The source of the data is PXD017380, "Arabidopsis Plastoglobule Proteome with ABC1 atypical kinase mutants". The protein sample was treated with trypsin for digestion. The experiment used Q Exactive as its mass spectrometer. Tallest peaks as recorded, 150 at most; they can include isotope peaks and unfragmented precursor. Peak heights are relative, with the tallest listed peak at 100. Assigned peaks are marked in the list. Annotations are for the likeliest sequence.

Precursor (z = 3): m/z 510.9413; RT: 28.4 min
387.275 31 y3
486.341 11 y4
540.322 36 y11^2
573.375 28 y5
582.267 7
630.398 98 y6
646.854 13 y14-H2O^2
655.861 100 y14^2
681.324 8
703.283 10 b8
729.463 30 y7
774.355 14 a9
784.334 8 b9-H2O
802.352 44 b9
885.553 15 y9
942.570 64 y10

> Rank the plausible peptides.
GYSGSHGGVVGSVLVR
Confidence: 0.99

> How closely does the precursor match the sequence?
The calculated m/z comes out at 510.9390, for an error of +4.6 ppm.